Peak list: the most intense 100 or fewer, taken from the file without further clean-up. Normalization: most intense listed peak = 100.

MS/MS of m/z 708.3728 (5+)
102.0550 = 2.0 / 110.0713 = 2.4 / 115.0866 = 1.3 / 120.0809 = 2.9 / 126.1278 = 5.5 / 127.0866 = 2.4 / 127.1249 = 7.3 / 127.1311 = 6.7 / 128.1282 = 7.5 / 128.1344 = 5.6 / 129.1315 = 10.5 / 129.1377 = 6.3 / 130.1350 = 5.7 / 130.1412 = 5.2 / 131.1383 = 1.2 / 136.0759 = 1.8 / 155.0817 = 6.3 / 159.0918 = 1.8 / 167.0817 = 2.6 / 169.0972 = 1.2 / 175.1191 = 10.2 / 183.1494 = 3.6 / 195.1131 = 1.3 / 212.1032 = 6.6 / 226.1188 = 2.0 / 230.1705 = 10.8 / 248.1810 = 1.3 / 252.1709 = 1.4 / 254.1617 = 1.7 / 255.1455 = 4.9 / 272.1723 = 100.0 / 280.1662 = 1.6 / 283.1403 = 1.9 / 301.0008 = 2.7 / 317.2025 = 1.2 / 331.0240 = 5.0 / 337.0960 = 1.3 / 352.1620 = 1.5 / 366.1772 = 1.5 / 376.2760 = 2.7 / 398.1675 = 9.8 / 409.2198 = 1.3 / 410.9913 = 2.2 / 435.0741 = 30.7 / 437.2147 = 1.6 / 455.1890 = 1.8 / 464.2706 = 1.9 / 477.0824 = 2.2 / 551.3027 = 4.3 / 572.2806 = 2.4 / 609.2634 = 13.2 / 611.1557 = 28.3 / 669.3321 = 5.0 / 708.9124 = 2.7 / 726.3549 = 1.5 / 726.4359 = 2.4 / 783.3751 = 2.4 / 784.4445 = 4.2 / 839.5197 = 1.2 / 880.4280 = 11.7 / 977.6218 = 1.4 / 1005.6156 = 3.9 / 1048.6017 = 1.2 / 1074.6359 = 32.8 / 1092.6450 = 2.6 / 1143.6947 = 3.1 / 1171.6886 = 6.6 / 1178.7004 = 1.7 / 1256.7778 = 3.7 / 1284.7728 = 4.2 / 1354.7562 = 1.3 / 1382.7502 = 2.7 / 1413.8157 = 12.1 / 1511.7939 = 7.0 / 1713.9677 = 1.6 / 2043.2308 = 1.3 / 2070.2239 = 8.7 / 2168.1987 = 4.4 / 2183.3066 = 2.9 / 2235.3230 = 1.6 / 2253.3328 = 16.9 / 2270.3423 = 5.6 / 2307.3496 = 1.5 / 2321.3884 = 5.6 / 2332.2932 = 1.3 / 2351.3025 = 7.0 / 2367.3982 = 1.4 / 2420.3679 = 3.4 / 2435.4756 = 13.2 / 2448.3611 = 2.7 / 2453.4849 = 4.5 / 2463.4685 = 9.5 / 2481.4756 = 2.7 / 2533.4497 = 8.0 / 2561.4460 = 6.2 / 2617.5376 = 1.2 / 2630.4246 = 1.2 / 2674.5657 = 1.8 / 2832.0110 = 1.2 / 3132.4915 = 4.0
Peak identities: {"102.0550": "imm. E", "120.0809": "imm. F", "126.1278": "tag reporter", "127.0866": "internal PG-CO", "127.1249": "tag reporter", "127.1311": "tag reporter", "128.1282": "tag reporter", "128.1344": "tag reporter", "129.1315": "tag reporter", "129.1377": "tag reporter", "130.1350": "tag reporter", "130.1412": "tag reporter", "131.1383": "tag reporter", "155.0817": "internal PG", "175.1191": "y1", "212.1032": "internal PGG", "226.1188": "internal PGA", "230.1705": "cleaved tag", "254.1617": "y2-H2O", "255.1455": "y2-NH3", "272.1723": "y2", "283.1403": "internal GPGA", "317.2025": "b1", "366.1772": "internal PGGPG", "398.1675": "internal PGAGD", "437.2147": "internal PGGPGA", "464.2706": "b2", "551.3027": "b3", "572.2806": "y6", "669.3321": "y7", "726.3549": "y8", "783.3751": "y9", "880.4280": "y10", "977.6218": "a5", "1005.6156": "b5", "1074.6359": "b6-H3PO4", "1171.6886": "b7-H3PO4", "1284.7728": "b8-H3PO4", "1354.7562": "a8", "1382.7502": "b8", "1413.8157": "b9-H3PO4", "1511.7939": "b9", "2070.2239": "b13-H3PO4", "2168.1987": "b13", "2183.3066": "b14-H3PO4"}
Top candidate: (tmt)-SFSPK(tmt)S(ph)PLELGEK(tmt)LS(ph)PLPGGPGAGDPR
Reliability: secure, 99%
Alternative assignments: none in contention
PTMs: a TMT 6/10/11-plex tag on the N-terminus, a TMT 6/10/11-plex tag on K5, phosphorylation on S6, a TMT 6/10/11-plex tag on K13 and phosphorylation on S15; Formula: C144[13C]12H254N35[15N]3O50P2; Monoisotopic mass: 3536.8290 Da; Explained intensity: 59%; From protein: NGFI-A-binding protein 2 (NAB2, Q15742); Neutral mass: 3536.828 Da

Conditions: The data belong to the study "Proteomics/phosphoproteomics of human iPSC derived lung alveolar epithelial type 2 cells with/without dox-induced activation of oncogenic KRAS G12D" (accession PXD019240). Derived from Homo sapiens. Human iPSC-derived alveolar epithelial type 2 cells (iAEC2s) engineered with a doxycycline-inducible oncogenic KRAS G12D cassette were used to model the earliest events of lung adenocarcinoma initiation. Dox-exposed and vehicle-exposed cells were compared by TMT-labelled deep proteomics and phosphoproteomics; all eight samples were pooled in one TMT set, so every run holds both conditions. Sample details: strain: iPSC line with NKX2-1 GFP and SFTPC tdTomato reporters; material: iPSC-derived alveolar epithelial type 2 cells; genotype: doxycycline-inducible KRAS G12D in AAVS1; extract: phosphopeptide enrichment; tmt mix: doxycycline vs vehicle. The proteins underwent trypsin digestion. These spectra were measured on Q Exactive HF-X. Multiply charged fragments may be listed at their singly charged m/z, since the data were charge-deconvoluted.